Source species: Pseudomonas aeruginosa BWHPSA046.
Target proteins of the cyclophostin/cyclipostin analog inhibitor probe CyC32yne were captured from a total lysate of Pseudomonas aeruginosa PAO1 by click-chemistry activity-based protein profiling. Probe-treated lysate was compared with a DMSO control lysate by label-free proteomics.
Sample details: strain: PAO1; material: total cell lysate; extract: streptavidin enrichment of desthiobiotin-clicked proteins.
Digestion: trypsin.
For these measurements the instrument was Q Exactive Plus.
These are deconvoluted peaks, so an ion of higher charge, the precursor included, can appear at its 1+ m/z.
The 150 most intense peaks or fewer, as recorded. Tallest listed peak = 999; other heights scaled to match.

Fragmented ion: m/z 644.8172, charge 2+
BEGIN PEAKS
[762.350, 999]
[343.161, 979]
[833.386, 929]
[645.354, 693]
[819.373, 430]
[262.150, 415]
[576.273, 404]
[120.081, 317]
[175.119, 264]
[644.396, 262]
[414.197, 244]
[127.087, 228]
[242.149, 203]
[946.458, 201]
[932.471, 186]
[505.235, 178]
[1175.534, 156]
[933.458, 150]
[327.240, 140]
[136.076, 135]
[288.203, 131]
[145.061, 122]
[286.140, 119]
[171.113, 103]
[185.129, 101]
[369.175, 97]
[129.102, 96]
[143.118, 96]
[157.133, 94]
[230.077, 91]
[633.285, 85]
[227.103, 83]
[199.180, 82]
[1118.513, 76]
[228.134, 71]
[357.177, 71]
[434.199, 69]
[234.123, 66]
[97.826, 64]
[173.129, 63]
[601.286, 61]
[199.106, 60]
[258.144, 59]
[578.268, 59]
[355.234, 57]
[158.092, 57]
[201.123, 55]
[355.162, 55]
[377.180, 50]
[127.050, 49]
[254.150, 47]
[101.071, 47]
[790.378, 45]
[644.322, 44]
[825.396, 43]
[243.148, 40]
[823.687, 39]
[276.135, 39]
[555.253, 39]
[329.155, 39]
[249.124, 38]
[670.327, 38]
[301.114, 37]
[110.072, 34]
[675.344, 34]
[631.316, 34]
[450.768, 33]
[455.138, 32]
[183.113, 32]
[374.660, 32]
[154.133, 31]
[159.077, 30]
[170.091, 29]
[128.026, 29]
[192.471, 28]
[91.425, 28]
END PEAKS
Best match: IGD[+57.0215]LAWAAGDSR (0.60) or [+57.0215]-IGDLAWAAGDSR (0.15)
What each peak is under the best match: {"175.119": "y1", "262.150": "y2", "377.180": "y3", "434.199": "y4", "505.235": "y5", "576.273": "y6", "762.350": "y7", "833.386": "y8", "1118.513": "y10", "1175.534": "y11", "171.113": "b2", "343.161": "b3", "158.092": "y1-NH3", "143.118": "a2", "157.133": "internal LA-CO", "185.129": "internal LA", "230.077": "internal GD[+57.0215]", "258.144": "internal D[+57.0215]L-CO", "286.140": "internal D[+57.0215]L", "357.177": "internal D[+57.0215]LA", "414.197": "internal GD[+57.0215]LA"}